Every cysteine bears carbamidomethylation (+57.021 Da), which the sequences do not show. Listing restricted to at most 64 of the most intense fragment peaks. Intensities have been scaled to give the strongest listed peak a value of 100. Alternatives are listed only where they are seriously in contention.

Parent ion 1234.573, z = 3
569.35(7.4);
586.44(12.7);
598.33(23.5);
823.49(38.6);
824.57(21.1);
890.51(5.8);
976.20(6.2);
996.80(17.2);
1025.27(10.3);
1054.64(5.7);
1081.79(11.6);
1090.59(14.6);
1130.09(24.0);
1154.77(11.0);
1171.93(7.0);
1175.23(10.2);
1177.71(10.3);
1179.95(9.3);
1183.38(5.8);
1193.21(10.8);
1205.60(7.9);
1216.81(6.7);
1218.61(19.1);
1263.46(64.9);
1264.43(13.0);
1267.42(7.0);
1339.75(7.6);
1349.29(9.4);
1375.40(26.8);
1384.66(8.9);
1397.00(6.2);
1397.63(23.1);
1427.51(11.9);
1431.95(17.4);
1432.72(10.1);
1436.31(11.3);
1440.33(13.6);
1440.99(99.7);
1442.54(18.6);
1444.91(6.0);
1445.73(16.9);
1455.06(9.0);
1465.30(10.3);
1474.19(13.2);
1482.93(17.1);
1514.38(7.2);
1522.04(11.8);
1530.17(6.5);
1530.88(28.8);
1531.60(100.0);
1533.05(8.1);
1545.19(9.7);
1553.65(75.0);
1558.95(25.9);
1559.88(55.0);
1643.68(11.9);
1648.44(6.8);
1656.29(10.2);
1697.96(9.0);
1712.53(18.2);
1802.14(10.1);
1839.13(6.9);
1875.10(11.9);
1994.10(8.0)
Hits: {"TGDSGPAGP[Oxidation]PGP[Oxidation]PGPP[Oxidation]GPP[Oxidation]GPPSGGYDFSFLPQPPQEK": "10%", "TGDSGPAGP[Oxidation]PGPP[Oxidation]GP[Oxidation]P[Oxidation]GPPGPPSGGYDFSFLPQPPQEK": "5%", "TGDSGPAGP[Oxidation]P[Oxidation]GPPGP[Oxidation]P[Oxidation]GPPGPPSGGYDFSFLPQPPQEK": "5%", "TGDSGPAGPP[Oxidation]GP[Oxidation]PGP[Oxidation]P[Oxidation]GPPGPPSGGYDFSFLPQPPQEK": "5%", "something unlisted": "75%"}
Assigned peaks for the first candidate: b7-NH3 569.35 | y5 598.33 | y7 823.49 | y7 iso1 824.57 | b14 1177.71 | b27 2+ 1193.21 | y23-H2O 2+ 1205.60 | y24 2+ 1263.46 | y27 2+ 1397.00 | b31 2+ 1440.33 | b17 1444.91 | y29 2+ 1474.19 | y30 2+ 1530.17 | y31 2+ 1558.95

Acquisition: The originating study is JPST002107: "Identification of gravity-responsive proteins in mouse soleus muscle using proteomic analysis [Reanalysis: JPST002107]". Sample from Mus musculus. Sample details: strain: C57BL/6J; material: soleus muscle; treatment: hypergravity. Enzyme: trypsin. The instrument was LTQ Orbitrap Elite. The fragment scans are low resolution (about ±0.5 m/z).